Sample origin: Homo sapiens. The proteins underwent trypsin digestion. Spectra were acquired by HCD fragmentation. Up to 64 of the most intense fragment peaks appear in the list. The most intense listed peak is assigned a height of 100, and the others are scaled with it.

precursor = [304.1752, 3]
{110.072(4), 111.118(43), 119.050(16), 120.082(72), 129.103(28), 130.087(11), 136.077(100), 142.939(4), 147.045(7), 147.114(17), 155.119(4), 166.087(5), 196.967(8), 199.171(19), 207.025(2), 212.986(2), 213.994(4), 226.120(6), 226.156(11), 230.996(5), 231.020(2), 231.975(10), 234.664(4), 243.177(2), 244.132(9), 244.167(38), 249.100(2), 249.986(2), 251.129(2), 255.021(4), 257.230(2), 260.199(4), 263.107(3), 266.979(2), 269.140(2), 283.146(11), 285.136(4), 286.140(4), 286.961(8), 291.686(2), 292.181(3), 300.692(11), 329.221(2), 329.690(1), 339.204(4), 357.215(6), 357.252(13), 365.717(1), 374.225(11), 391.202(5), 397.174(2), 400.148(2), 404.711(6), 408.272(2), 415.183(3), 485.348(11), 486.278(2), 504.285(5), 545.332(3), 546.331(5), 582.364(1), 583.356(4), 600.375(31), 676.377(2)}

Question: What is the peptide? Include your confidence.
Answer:
* YFDKLPK [very high, 99%]

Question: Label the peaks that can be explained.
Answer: 136.08 Imm-Y | 120.08 Imm-F | 244.17 y(2)+ | 600.38 y(5)+ | 129.10 y(1)-H2O+ | 147.11 y(1)+ | 357.25 y(3)+ | 374.23 y(6)++ | 130.09 y(1)-NH3+ | 485.35 y(4)+ | 283.15 a(2)+ | 226.16 y(2)-H2O+ | 300.69 y(5)++ | 244.13 internal DK | 357.22 internal DKL | 391.20 internal FDK | 504.29 internal FDKL | 234.66 y(4)-NH3++ | 292.18 y(5)-NH3++ | 263.11 internal FD | 243.18 y(4)++ | 291.69 y(5)-H2O++ | 582.36 y(5)-H2O+ | 365.72 y(6)-NH3++

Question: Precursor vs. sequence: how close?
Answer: The mass error is +8.5 ppm, as the calculated m/z is 304.1726.

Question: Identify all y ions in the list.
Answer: y1, y2, y3, y4, y5 and y6.

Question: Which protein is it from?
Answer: Osteomodulin (OMD, Q99983), residues 252 to 258.

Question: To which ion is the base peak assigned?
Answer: Assignment for m/z 136.077: Imm-Y, i.e. the immonium ion of tyrosine.